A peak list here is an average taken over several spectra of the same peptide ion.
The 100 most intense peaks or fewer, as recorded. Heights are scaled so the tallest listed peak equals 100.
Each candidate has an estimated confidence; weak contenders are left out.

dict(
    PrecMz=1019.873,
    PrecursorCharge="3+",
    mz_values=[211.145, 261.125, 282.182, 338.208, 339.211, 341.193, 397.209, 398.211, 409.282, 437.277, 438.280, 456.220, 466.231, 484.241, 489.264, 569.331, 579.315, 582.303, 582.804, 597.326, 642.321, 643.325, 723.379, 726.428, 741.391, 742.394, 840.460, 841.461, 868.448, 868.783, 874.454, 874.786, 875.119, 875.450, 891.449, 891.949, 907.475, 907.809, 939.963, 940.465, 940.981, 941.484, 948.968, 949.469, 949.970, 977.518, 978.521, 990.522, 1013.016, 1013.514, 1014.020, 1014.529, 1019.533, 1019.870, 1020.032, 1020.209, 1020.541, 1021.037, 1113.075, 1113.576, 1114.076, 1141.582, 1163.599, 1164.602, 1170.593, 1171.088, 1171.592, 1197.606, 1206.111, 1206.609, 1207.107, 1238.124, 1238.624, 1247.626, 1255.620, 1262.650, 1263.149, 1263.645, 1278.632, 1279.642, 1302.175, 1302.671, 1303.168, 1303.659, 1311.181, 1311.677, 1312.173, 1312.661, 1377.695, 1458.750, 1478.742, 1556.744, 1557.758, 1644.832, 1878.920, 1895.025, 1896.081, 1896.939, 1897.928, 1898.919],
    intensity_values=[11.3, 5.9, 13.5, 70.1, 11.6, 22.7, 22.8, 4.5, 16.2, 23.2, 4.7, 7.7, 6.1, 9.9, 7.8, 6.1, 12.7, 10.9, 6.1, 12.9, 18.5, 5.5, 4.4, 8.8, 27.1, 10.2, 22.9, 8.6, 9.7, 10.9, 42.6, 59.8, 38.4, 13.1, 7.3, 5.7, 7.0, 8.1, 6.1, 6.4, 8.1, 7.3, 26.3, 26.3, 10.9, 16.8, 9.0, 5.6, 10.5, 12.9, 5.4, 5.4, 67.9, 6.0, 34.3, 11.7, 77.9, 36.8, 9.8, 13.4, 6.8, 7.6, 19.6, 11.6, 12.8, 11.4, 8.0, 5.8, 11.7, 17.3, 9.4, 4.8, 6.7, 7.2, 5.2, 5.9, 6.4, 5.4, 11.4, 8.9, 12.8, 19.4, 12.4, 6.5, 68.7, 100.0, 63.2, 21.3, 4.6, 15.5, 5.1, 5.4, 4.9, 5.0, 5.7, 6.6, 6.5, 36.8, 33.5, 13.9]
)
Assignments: 341.193 y3 +GHK | 456.220 y4 +D | 642.321 y6 +SV | 741.391 y7 +V | 840.460 y8 +V | 977.518 y9 +H | 489.264 y9++ | 1163.599 y10 +W | 582.303 y10++ | 1278.632 y11 +D | 1377.695 y12 +V | 1478.742 y13 +T | 1896.939 y17 | 948.968 y17++ | 1013.016 y18++ +K | 1113.075 y20++ +SL | 1170.593 y21++ +D | 1206.111 y22++ +A | 1262.650 y23++ +L | 1311.181 y24++ +P | 907.475 y25+++ +V | 338.208 b3 +Q[-17.0265]LI | 437.277 b4 +V | 1895.025 b18 | 723.379 y7-H2O | 1878.920 y17-H2O | 939.963 y17-H2O++ | 1302.175 y24-H2O++ | 409.282 a4 | 1019.870 precursor+++ | 211.145 internal PL | 282.182 internal PLA | 397.209 internal PLAD | 484.241 internal PLADS | 597.326 internal PLADSL | 339.211 b3 13C | 398.211 internal PLAD 13C | 438.280 b4 13C | 582.804 y10++ 13C | 643.325 y6 13C | 742.394 y7 13C | 841.461 y8 13C | 907.809 y25+++ 13C | 940.465 y17-H2O++ 13C | 940.981 y17-H2O++ 13C2 | 941.484 y17-H2O++ 13C3 | 949.469 y17++ 13C | 949.970 y17++ 13C2 | 978.521 y9 13C | 1013.514 y18++ 13C | 1014.020 y18++ 13C2 | 1014.529 y18++ 13C3 | 1020.209 precursor+++ 13C | 1113.576 y20++ 13C | 1114.076 y20++ 13C2 | 1164.602 y10 13C | 1171.088 y21++ 13C | 1171.592 y21++ 13C2 | 1206.609 y22++ 13C | 1207.107 y22++ 13C2 | 1263.149 y23++ 13C | 1263.645 y23++ 13C2 | 1279.642 y11 13C | 1302.671 y24-H2O++ 13C | 1303.168 y24-H2O++ 13C2 | 1303.659 y24-H2O++ 13C3 | 1311.677 y24++ 13C | 1312.173 y24++ 13C2 | 1312.661 y24++ 13C3 | 1897.928 y17 13C | 1898.919 y17 13C2
Matches:
1) Q[-17.0265]LIVPLADSLKPGTYTVDWHVVSVDGHK (0.99)
Modified residues: cyclisation to pyroglutamate on Q1
Molecular formula: C141H217N35O41
Monoisotopic mass: 3056.5971 Da
Intensity explained: 68%
Bond coverage: 18 of 27

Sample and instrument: The sample was taken from Escherichia coli. The technique used to fragment the peptides was HCD.